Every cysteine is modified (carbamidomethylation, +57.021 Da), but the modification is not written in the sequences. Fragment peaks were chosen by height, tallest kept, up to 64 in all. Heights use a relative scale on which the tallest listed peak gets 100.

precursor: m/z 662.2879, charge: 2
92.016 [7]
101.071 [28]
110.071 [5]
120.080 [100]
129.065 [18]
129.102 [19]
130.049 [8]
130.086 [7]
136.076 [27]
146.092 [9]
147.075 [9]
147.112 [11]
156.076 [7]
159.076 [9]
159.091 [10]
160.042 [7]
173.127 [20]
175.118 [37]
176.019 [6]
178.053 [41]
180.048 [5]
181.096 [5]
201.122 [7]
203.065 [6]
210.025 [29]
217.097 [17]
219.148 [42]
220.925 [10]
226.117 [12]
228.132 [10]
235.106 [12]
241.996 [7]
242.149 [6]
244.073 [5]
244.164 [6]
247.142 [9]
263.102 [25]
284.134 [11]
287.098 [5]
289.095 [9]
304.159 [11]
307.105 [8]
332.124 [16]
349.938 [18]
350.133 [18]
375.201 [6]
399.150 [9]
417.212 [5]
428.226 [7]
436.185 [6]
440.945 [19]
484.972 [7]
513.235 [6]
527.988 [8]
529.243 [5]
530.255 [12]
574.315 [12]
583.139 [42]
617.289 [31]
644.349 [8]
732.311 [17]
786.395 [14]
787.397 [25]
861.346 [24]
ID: FDSLEDSPEER
Confidence: firm, 99%
Mods: none
Precursor error: -1.1 ppm
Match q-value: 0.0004
Taxon: Mus musculus
Fragment annotation: 120.080 Imm-F, 175.118 y1, 235.106 a2, 263.102 b2, 304.159 y2, 332.124 b3-H2O, 350.133 b3, 513.235 y4-NH3, 530.255 y4, 617.289 y5, 732.311 y6, 861.346 y7

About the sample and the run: Sample species: Mus musculus. Enzyme used for proteolysis: trypsin. Spectrometer: Q Exactive HF. Peaks come from MaxQuant's processed lists, in which most multiply charged fragments are given as 1+.